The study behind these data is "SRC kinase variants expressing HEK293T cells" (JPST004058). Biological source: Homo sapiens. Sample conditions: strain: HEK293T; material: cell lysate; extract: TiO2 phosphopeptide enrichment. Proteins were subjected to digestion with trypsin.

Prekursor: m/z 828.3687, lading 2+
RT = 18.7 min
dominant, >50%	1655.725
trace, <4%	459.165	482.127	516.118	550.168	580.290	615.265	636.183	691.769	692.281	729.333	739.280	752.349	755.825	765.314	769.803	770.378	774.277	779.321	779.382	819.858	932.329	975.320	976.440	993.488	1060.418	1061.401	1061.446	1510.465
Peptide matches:
- KQQPNPGNELC[Carbamidomethyl]Y[Phospho]K (0.90)
Mods: carbamidomethylation on C11 and phosphorylation on Y12
Elemental formula: C67H107N20O25PS
Calculated mass: 1654.7175 Da
Precursor mass error: +3.3 ppm
Share of listed intensity explained: 80%
Bonds covered: 3 of 12
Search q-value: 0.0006
Order taken from the database: K1-N5, P6-E9, C11-K13
Interpreted peaks:
ion	m/z
y3	550.17
y11-NH3 2+	691.77
y5-H2O	774.28
p-H3PO4 2+	779.38
p-NH3 2+	819.86
b9-NH3	976.44
b9	993.49
y8	1060.42
p	1655.73